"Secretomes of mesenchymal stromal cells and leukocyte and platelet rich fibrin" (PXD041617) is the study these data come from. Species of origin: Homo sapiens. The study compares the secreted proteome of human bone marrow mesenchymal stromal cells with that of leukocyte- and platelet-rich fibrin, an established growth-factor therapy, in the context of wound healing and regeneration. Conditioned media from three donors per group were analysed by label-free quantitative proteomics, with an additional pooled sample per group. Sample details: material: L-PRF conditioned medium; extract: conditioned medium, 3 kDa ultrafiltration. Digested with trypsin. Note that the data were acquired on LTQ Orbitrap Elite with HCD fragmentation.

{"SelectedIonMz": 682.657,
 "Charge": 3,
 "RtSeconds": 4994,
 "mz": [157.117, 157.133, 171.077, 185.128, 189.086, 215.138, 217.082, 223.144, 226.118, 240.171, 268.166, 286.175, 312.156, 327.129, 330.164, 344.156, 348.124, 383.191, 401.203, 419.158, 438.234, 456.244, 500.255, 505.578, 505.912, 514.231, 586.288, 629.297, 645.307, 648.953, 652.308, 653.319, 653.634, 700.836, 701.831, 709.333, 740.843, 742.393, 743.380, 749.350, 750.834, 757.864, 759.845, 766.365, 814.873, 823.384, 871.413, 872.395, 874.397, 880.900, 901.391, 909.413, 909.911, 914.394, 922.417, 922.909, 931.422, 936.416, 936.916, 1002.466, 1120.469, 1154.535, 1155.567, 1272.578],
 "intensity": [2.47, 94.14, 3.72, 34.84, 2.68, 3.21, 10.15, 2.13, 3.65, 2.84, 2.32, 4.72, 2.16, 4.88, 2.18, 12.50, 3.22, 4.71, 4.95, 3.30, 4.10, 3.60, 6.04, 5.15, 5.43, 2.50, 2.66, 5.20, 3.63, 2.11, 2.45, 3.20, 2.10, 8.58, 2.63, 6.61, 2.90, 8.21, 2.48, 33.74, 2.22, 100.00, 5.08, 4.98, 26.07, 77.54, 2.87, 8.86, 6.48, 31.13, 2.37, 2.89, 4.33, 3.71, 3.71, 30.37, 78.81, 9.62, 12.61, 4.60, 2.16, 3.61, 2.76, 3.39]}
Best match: ALTDMPQMRMELERPGGN 99%
Modified residues: none
Source protein: Fibrinogen alpha chain (FGA, P02671)
Residues: 250-267
Precursor neutral mass: 2044.949 Da
Specificity: one end was not made by the enzyme
Annotation: [(157.133, "a2"), (185.128, "b2"), (189.086, "internal TD-CO"), (215.138, "internal LT"), (217.082, "internal TD"), (226.118, "internal PQ"), (268.166, "b3-H2O"), (286.175, "b3"), (312.156, "internal LTD-H2O"), (327.129, "y4-NH3"), (330.164, "internal LTD"), (344.156, "y4"), (348.124, "internal TDM"), (383.191, "b4-H2O"), (401.203, "b4"), (500.255, "y5"), (514.231, "b5-H2O"), (629.297, "b6"), (645.307, "y11++"), (709.333, "b12++"), (749.350, "y13-NH3++"), (757.864, "y13++"), (814.873, "y14-NH3++"), (823.384, "y14++"), (880.900, "y15++"), (922.417, "y16-H2O++"), (922.909, "y16-NH3++"), (931.422, "y16++"), (1002.466, "y9"), (1272.578, "y11-NH3")]